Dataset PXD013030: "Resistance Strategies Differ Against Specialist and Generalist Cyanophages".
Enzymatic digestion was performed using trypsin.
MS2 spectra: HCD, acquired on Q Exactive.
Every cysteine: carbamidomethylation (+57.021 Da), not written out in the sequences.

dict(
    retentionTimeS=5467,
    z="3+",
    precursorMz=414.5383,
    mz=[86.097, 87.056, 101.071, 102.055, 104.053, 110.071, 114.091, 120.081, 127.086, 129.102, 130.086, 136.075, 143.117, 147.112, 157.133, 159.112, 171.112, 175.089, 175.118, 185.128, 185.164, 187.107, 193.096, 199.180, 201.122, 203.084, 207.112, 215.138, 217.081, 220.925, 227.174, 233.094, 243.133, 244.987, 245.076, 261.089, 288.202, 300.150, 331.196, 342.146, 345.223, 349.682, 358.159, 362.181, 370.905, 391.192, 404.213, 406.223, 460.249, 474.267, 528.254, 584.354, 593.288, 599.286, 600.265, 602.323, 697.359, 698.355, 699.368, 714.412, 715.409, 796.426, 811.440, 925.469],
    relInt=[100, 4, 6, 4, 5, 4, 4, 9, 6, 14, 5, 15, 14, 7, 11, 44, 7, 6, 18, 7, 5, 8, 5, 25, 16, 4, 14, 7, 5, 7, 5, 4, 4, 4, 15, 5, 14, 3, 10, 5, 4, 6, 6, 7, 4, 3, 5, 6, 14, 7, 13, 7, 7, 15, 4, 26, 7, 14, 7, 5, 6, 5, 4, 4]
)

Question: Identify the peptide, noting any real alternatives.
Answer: SVDEIVAHTDR, probability 90%

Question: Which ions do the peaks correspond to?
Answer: {"86.097": "imm L/I", "102.055": "imm E", "110.071": "imm H", "159.112": "a(2)", "175.118": "y(1)", "187.107": "b(2)", "300.150": "y(5)^2+", "349.682": "y(6)^2+", "358.159": "int(DEI)", "391.192": "y(3)", "406.223": "y(7)^2+", "528.254": "y(4)", "599.286": "y(5)", "698.355": "y(6)", "811.440": "y(7)"}

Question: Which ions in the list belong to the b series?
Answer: b2.

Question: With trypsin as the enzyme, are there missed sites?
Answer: None were missed.